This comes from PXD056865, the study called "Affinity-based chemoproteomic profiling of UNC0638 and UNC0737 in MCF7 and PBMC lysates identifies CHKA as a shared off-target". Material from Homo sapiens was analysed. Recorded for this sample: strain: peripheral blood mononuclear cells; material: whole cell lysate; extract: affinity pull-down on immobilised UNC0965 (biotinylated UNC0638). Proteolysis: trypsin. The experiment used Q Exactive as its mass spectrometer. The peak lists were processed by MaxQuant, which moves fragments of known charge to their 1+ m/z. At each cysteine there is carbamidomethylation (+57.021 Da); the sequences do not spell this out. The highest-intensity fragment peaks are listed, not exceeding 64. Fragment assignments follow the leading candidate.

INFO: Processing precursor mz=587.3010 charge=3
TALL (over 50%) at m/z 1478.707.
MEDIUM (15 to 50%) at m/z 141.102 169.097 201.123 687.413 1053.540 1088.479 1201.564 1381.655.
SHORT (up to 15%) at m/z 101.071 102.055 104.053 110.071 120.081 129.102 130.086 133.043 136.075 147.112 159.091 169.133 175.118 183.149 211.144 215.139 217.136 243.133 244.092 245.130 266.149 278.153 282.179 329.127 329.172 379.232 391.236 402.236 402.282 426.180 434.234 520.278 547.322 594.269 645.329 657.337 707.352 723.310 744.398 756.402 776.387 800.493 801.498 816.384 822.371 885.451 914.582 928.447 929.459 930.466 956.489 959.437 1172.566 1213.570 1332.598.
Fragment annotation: 147.112 (y1+) | 278.153 (y2+) | 391.236 (y3+) | 520.278 (y4+) | 657.337 (y5+) | 329.172 (y5++) | 756.402 (y6+) | 885.451 (y7+) | 956.489 (y8+) | 1053.540 (y9+) | 1213.570 (y10+) | 1381.655 (y12+) | 1478.707 (y13+) | 211.144 (b2+) | 282.179 (b3+) | 379.232 (b4+) | 547.322 (b6+) | 707.352 (b7+) | 129.102 (y1-H2O+) | 130.086 (y1-NH3+) | 183.149 (a2+) | 141.102 (int(PA-CO)) | 169.097 (int(PA)) | 215.139 (int(EL-CO)) | 217.136 (int(LM-CO)) | 243.133 (int(EL)) | 245.130 (int(LM)) | 266.149 (int(PAP)) | 329.127 (int(PAC)) | 426.180 (int(PPAC)) | 594.269 (int(PAPPAC)) | 102.055 (immonium E) | 104.053 (immonium M) | 110.071 (immonium H) | 133.043 (immonium C(cam))
Rank 1: LPAPPACPAEVHELMK - near certain
Modifications: only the fixed ones
Theoretical neutral mass: 1758.8797 Da
Error: +0.8 ppm
Matched intensity: 62%
Bond coverage: 13 of 15
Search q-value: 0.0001
Organism: Homo sapiens
Precursor neutral mass: 1758.881 Da
Residues the ladder does not order: L1-P2, P5-A6